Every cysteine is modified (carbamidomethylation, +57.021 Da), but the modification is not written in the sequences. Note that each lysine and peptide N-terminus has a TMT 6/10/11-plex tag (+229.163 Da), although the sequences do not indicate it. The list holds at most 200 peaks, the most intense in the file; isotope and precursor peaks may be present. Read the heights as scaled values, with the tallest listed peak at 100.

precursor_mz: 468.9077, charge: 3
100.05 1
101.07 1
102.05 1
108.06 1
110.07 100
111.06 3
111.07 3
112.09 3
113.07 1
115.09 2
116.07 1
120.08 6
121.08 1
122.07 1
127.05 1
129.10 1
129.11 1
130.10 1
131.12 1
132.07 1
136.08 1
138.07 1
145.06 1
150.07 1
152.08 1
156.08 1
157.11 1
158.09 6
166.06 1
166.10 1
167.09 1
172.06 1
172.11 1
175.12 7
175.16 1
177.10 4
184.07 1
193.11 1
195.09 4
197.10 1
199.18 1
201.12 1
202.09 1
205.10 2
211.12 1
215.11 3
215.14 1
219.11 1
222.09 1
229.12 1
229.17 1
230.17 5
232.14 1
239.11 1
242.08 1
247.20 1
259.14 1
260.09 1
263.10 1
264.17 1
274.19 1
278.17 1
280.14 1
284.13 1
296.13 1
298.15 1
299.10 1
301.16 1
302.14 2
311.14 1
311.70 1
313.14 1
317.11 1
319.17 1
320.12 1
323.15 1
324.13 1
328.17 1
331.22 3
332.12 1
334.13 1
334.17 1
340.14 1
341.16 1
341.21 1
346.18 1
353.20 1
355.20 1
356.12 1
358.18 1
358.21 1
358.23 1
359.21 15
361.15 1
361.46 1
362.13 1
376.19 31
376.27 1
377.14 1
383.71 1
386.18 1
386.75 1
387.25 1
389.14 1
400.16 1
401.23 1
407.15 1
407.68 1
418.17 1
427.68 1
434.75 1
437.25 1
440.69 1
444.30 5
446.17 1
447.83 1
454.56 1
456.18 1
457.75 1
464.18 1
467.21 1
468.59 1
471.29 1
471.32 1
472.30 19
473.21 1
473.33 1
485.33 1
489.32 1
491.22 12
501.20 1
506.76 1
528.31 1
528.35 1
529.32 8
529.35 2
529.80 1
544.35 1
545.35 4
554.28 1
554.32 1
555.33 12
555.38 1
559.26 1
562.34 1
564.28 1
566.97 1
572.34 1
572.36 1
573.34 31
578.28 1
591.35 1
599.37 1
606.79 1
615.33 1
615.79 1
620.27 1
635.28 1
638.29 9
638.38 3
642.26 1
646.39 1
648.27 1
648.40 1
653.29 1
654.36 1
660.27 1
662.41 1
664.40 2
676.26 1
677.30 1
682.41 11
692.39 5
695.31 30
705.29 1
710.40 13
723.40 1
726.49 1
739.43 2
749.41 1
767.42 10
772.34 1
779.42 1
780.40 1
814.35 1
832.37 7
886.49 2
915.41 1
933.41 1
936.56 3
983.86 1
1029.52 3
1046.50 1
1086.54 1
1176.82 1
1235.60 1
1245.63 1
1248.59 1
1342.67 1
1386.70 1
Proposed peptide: EITHGFDGSGR
How sure: 0.99
PTMs: only the fixed ones
Backbone bonds with an ion: 10 of 10
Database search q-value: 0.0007
Protein: Uncharacterized protein (NEMVEDRAFT_v1g116629, A7SFL4)
Peak annotations:
imm(H) 110.07
y4 376.19
b3 573.34
y7 695.31
b2 472.30
b1 359.21
b4 710.40
b3-H2O 555.33
y5 491.22
a4 682.41
b5 767.42
y6 638.29
y1 175.12
y8 832.37
imm(F) 120.08
y1-NH3 158.09
a2 444.30
b4-H2O 692.39
cleaved tag 230.17
int(GF-CO) 177.10
int(HG) 195.09
a3 545.35
imm(H) M+1 111.07
imm(R-NH3) 112.09
y2-NH3 215.11
b7 1029.52
a1 331.22
a5 739.43
y3-NH3 302.14
int(GF) 205.10
int(HG-CO) 167.09
y2 232.14
y4-H2O 358.18
int(TH-CO) 211.12
y3 319.17
int(TH) 239.11
b5-H2O 749.41
int(GFD) 320.12
y5-H2O 473.21
y9 933.41
b6(2+) 457.75
y7-H2O 677.30
b8 1086.54
int(DGS) 260.09
y8-H2O(2+) 407.68
int(GS) 145.06
int(FD) 263.10
y9(2+) 467.21
b9-H2O(2+) 578.28
y1-H2O 157.11
int(THG) 296.13
imm(E) 102.05
int(IT) 215.14
y8-H2O 814.35
int(DGSG) 317.11
imm(R) 129.11
b10(2+) 615.79
int(DGS-H2O) 242.08
int(GFDG) 377.14
y6-H2O 620.27
imm(F) M+1 121.08
int(GS-H2O) 127.05
int(FDGS) 407.15
y10 1046.50
y3-H2O 301.16
y9-H2O 915.41
b10-H2O(2+) 606.79

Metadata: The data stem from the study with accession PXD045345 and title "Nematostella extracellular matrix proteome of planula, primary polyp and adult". Derived from Nematostella vectensis. Experimental condition: material: decellularized mesoglea (extracellular matrix). Proteins were proteolysed with trypsin. Instrument used: Q Exactive.